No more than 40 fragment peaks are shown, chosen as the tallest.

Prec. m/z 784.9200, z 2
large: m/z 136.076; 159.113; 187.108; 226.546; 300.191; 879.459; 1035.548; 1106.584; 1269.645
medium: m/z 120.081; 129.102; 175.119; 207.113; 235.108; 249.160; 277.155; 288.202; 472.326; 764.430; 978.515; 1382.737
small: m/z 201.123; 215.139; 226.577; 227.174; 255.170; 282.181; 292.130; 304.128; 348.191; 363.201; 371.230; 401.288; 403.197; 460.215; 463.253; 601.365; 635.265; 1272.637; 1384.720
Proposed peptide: SVIYAGVDYEAILR
Chance of being right: 99%
Other possibilities: n/a
Mods: none | Calculated mass: 1567.8246 Da | Precursor mass error: +0.5 ppm | Share of listed intensity explained: 84% | Protein match: GTPase (CBS1_02390, A0ABX5QQP5) | Residues: 201-214 | Taxon: Fervidobacterium changbaicum | Precursor neutral mass: 1567.825 Da | Residues the ladder does not order: S1-V2
Peak annotations: 136.076 immonium Y, 159.113 a2, 175.119 y1, 187.108 b2, 207.113 int. YA-28, 227.174 int. IL, 235.108 int. YA, 249.160 int. IY-28, 277.155 int. IY, 282.181 b3-18, 288.202 y2, 292.130 int. YAG, 300.191 b3, 348.191 int. IYA, 401.288 y3, 463.253 b4, 472.326 y4, 601.365 y5, 764.430 y6, 879.459 y7, 978.515 y8, 1035.548 y9, 1106.584 y10, 1269.645 y11, 1382.737 y12

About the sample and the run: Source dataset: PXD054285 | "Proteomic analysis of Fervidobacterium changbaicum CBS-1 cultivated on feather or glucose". The specimen is from Fervidobacterium changbaicum. The sample: strain: CBS-1; genome: CP026721. Proteins were digested with trypsin. MS/MS acquired on Orbitrap Exploris 480.